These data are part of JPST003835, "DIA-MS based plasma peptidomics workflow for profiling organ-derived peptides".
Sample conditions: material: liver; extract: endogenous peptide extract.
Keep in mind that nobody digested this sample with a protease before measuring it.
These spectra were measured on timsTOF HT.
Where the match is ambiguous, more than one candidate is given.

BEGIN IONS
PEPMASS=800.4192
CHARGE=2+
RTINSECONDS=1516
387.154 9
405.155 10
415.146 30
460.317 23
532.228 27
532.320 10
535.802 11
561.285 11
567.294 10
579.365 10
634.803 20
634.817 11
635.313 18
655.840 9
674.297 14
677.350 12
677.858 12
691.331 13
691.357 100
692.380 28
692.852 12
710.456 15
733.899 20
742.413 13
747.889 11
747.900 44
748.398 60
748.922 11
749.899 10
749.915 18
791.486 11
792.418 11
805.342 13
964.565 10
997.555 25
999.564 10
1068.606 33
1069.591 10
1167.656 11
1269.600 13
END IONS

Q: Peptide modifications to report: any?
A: No.

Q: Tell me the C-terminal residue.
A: It is serine (S).

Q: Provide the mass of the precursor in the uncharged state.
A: It is 1598.824 Da, since (m/z − 1.00728) × 2 gives that value.

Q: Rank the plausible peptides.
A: SESEVAAESHLKLLS
Match confidence: 0.99
Other possibilities: -

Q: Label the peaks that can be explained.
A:
  691.357 b13++
  748.398 y14-NH3++
  1068.606 y10
  415.146 b4-H2O
  692.380 y13++
  532.228 b5
  997.555 y9
  460.317 y4
  634.803 b12++
  710.456 y6
  674.297 b7
  747.889 b14++
  1167.656 y11

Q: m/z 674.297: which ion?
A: Assignment for m/z 674.297: b7, i.e. the first 7 residues (SESEVAA), charge 1+.